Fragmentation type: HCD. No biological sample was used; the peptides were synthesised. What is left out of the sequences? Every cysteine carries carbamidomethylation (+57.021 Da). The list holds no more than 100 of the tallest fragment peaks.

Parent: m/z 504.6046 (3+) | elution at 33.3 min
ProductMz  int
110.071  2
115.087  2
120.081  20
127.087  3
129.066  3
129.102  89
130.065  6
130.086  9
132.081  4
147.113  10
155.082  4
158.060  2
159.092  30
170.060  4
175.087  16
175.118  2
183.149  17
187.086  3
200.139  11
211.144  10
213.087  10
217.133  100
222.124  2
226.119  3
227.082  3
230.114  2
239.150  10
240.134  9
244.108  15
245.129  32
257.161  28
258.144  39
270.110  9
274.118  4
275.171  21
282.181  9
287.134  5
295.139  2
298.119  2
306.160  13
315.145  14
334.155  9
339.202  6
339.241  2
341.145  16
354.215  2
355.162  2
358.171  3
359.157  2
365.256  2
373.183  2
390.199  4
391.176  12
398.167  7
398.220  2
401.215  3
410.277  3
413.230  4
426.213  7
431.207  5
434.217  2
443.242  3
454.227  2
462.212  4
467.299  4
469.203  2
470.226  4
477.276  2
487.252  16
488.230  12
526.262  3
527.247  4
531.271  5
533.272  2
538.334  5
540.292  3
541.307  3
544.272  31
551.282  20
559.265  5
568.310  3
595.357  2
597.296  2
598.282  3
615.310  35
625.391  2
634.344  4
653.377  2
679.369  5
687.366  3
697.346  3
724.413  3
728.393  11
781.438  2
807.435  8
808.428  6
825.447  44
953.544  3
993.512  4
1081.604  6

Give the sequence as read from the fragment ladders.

In neutral form, the 3+ precursor at m/z 504.6046 has a mass of 1510.792 Da.

y ions in order from the C-terminus, measured from water plus a proton (19.018):
y1 147.113: +128.095 = K
y2 275.171: +128.058 = Q
y3 390.199: +115.028 = D
y4 487.252: +97.053 = P
y5 544.272: +57.020 = G
y6 615.310: +71.038 = A
y7 728.393: +113.083 = L/I
y8 825.447: +97.054 = P
y9 953.544: +128.097 = K
y? 1081.604: +128.060 = possibly Q, or A + G
Gap between the last y ion and the whole peptide (MH+): 430.20 = a gap of unknown composition

b ions read from the N-terminal end; the starting point is a proton (1.007):
b2 245.129: +244.122 = possibly F + P, or L/I + M
b3 431.207: +186.078 = W
b4 488.230: +57.023 = G
b5 559.265: +71.035 = A
b6 687.366: +128.101 = K

Reading, N- to C-terminus: {244.122}WGAKPLAGPDQK (unresolved stretches are given as masses). Mass does not tell L from I, so L stands for either.

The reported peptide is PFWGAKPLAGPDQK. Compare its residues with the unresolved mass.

Gap 244.122 -> PF (244.121)
Peptide mass: 1510.793 Da (calculated).

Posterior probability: 0.99
Fragment assignments: 217.133 [a2] | 129.102 [y1-H2O] | 825.447 [y8] | 258.144 [y2-NH3] | 615.310 [y6] | 245.129 [b2] | 544.272 [y5] | 159.092 [W immonium] | 257.161 [y2-H2O] | 275.171 [y2] | 551.282 [PLAGPD internal] | 120.081 [F immonium] | 183.149 [PL-CO internal] | 487.252 [y4] | 341.145 [PDQ internal] | 244.108 [WG internal] | 315.145 [WGA internal] | 306.160 [FW-CO internal] | 391.176 [FWG internal] | 488.230 [b4] | 728.393 [y7] | 200.139 [AK internal] | 213.087 [PD internal] | 147.113 [y1] | 211.144 [PL internal] | 130.086 [y1-NH3] | 282.181 [PLA internal] | 270.110 [GPD internal] | 334.155 [FW internal] | 807.435 [y8-H2O] | 398.167 [GPDQ internal] | 808.428 [y8-NH3] | 1081.604 [y11] | 339.202 [PLAG internal] | 531.271 [a5] | 559.265 [b5] | 431.207 [b3] | 527.247 [y5-NH3] | 390.199 [y3] | 634.344 [y12(2+)] | 462.212 [FWGA internal] | 155.082 [GP internal] | 413.230 [y8(2+)] | 127.087 [GP-CO internal] | 443.242 [WGAK internal] | 129.066 [GA internal] | 598.282 [y6-NH3] | 410.277 [AKPL internal] | 187.086 [y3-NH3(2+)] | 226.119 [AGP internal] | 526.262 [y5-H2O] | 687.366 [b6] | 953.544 [y9] | 541.307 [y11(2+)] | 597.296 [y6-H2O] | 477.276 [y9(2+)] | 354.215 [GAKP internal] | 339.241 [KPL internal]